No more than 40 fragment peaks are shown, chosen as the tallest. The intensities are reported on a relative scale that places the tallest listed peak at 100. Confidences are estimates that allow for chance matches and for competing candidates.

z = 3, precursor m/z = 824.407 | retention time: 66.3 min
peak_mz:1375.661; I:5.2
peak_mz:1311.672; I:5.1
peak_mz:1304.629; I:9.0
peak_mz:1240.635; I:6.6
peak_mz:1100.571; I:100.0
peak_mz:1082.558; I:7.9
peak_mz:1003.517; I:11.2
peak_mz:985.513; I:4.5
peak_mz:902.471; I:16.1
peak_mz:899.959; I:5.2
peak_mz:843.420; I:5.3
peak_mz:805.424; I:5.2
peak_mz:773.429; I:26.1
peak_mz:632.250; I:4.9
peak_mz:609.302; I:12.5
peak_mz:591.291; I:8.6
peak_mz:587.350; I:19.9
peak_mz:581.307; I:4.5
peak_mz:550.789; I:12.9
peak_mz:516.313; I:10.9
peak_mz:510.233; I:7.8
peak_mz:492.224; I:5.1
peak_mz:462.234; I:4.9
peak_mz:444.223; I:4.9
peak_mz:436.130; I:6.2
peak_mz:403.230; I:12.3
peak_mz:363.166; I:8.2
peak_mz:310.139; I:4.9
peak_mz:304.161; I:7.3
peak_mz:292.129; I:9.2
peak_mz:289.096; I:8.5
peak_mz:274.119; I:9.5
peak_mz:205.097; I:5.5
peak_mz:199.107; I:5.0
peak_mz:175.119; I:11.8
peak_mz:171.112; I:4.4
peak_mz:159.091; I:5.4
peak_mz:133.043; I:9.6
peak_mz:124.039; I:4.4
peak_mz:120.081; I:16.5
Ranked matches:
* FGSFAVITLC(cam)AGM(ox)PTEWAIVER (99%)
Modified residues: carbamidomethylation on C10 and oxidation on M13
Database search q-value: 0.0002
From protein: Kunitz-type trypsin inhibitor KTI1 (KTI1, P25272)
Species: Glycine max
Residues whose order the peaks leave open: F1-G2, F4-A5, I7-C10, G12-M13
Peak assignments: F immonium = 120.08, C(cam) immonium = 133.04, W immonium = 159.09, int. AV = 171.11, y1 = 175.12, int. PT = 199.11, b2 = 205.10, b3-H2O = 274.12, int. C(cam)AG = 289.10, b3 = 292.13, y2 = 304.16, int. GSFA = 363.17, y3 = 403.23, int. C(cam)AGM(ox) = 436.13, b5-H2O = 492.22, b5 = 510.23, y4 = 516.31, y9²⁺ = 550.79, a6 = 581.31, y5 = 587.35, b6-H2O = 591.29, b6 = 609.30, y6 = 773.43, b8-H2O = 805.42, y7 = 902.47, y8-H2O = 985.51, y8 = 1003.52, y9-H2O = 1082.56, y9 = 1100.57, y11-CH4SO = 1240.64, y11 = 1304.63, y12-CH4SO = 1311.67, y12 = 1375.66

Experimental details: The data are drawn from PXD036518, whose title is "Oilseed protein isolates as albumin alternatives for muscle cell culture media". The sample: organism: Glycine max; material: soybean protein isolate; extract: alkaline extraction, acid precipitation, soluble at pH 7.2, ultrafiltration 3 kDa. The protease used was trypsin. Recorded with HCD fragmentation (instrument: Orbitrap Exploris 480).